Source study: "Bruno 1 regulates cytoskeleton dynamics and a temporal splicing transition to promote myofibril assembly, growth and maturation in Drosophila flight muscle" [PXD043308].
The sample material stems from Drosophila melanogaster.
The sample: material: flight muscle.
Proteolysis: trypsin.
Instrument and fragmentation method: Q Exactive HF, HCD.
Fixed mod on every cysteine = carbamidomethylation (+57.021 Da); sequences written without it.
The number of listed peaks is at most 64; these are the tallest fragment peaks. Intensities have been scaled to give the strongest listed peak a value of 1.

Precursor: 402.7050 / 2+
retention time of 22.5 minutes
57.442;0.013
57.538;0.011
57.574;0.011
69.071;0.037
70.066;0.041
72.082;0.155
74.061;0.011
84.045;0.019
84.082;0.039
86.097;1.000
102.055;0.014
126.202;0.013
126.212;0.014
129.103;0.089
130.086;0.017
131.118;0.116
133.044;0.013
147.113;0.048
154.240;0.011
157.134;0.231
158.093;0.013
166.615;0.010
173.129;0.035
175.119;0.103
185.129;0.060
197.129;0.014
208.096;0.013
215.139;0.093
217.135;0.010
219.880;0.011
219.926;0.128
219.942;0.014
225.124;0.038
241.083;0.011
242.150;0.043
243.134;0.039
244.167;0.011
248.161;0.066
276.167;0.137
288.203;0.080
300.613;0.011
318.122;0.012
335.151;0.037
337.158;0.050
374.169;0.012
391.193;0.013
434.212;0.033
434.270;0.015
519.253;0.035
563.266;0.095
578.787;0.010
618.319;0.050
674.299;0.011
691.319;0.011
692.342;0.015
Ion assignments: 72.08 (V immonium) | 84.05 (E-H2O immonium) | 86.10 (L/I immonium) | 102.06 (E immonium) | 133.04 (C(cam) immonium) | 158.09 (y1-NH3) | 175.12 (y1) | 215.14 (a2) | 225.12 (b2-H2O) | 243.13 (b2) | 318.12 (y2-NH3) | 335.15 (y2) | 337.16 (y6-H2O++) | 674.30 (y6-NH3) | 691.32 (y6)
Leading candidate: LEAGVCR, moderate, 75%